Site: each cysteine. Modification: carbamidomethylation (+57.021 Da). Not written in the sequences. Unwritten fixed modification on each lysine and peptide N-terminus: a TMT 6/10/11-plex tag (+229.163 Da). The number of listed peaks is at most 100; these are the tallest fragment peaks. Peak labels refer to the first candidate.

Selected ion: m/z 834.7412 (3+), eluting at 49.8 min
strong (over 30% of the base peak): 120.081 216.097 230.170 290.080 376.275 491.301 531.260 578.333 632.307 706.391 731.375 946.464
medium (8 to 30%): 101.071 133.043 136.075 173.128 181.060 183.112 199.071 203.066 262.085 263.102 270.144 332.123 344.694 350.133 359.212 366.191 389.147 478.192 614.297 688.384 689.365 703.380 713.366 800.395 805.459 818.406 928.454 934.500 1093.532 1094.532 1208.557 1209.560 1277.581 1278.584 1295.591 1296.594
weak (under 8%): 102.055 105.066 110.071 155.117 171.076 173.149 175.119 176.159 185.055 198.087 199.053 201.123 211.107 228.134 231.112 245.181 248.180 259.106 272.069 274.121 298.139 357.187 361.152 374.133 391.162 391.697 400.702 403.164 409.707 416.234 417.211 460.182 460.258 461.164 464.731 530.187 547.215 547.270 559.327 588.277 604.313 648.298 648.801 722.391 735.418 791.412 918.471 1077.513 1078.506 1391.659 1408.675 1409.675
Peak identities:
ion	m/z
y1	376.275
y2	491.301
y3	578.333
y4	706.391
y5	805.459
y6	934.500
y7	1094.532
y8 2+	604.313
y10	1409.675
b1	359.212
b2	416.234
b3	531.260
b4	632.307
b5	731.375
b6	818.406
b7	946.464
b8	1093.532
b9	1208.557
b10	1295.591
b11	1408.675
y4-H2O	688.384
y4-NH3	689.365
y4-H2O 2+	344.694
y7-NH3	1077.513
b4-H2O	614.297
b5-H2O	713.366
b6-H2O	800.395
b7-H2O	928.454
b10-H2O	1277.581
b11-NH3	1391.659
a5	703.380
a7	918.471
internal TV-CO	173.128
internal TV-H2O	183.112
internal DS-H2O	185.055
internal SQ-H2O	198.087
internal TV	201.123
internal DS	203.066
internal SQ	216.097
internal VQ	228.134
internal CE-CO	262.085
internal FD	263.102
internal CE-H2O	272.069
internal IC	274.121
internal CE	290.080
internal FDS-H2O	332.123
internal FDS	350.133
internal SIC	361.152
internal CEV	389.147
internal QFD	391.162
internal ICE	403.164
internal SQFD	478.192
Q immonium	101.071
E immonium	102.055
F immonium	120.081
C(cam) immonium	133.043
whole tag	230.170
y7-NH3 13C	1078.506
b9 13C	1209.560
b10-H2O 13C	1278.584
b10 13C	1296.594
Candidate peptides:
- EGDTVSQFDSICEVQSDK	0.99
Elemental formula: C99[13C]8H170N24[15N]2O40S
Calculated mass: 2501.1997 Da
Backbone bonds with an ion: 17 of 17
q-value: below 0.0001
Source protein: Lipoamide acyltransferase component of branched-chain alpha-keto acid dehydrogenase complex, mitochondrial (Dbt, P53395)
Residues: 88-105
Observed mass: 2501.202 Da
Order taken from the database: none

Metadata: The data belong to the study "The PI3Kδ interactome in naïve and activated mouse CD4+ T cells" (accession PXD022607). The sample analysed here came from Mus musculus. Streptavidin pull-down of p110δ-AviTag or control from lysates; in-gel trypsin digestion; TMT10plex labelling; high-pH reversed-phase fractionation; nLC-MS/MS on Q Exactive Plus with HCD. Sample details: material: CD4+ T cell blasts; extract: streptavidin affinity purification; mixed: p110δ-AviTag vs control pull-down, unstimulated vs TCR-stimulated. Peptides were generated by digestion with trypsin. MS2 spectra: HCD, acquired on Q Exactive Plus.